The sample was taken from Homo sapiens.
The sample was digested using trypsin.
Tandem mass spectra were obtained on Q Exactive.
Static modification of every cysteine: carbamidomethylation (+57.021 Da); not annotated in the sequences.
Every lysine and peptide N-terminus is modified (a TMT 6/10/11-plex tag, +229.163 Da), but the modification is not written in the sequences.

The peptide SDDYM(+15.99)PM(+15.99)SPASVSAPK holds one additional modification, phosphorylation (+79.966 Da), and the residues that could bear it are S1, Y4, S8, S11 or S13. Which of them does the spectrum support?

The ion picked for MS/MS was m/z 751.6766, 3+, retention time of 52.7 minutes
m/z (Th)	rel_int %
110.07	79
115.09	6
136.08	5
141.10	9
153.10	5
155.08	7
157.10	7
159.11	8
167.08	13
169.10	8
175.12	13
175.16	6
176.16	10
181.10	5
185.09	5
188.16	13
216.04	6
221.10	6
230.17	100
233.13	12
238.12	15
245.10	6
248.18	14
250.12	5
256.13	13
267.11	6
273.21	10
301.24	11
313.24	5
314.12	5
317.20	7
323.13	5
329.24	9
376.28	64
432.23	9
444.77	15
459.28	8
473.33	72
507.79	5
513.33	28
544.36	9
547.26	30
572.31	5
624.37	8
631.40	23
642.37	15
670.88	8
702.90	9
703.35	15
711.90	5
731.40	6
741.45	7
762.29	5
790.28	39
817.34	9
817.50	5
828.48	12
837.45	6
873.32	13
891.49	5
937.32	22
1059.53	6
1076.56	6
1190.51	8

The ion evidence from b1 at 317.20, b2 at 432.23 and b3 at 547.26 matches a modified Y4 and not a modification on S1. Checked against b4 at 790.28 and b5 at 937.32: Y4 fits, no fit for S8. Fits Y4, not S11: y7++ at 444.77, b4 at 790.28 and b5 at 937.32. SDDY(+79.97)M(+15.99)PM(+15.99)SPASVSAPK, modified at Y4.

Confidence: 99%
Peak annotations: 376.28 y1, 473.33 y2, 544.36 y3, 631.40 y4, 817.50 y6, 444.77 y7++, 317.20 b1, 432.23 b2, 547.26 b3, 790.28 b4, 937.32 b5, 873.32 b5-CH4SO, 762.29 a4, 238.12 int(SPA-H2O), 256.13 int(SPA), 136.08 Y immonium, 216.04 Y(ph) immonium, 230.17 cleaved tag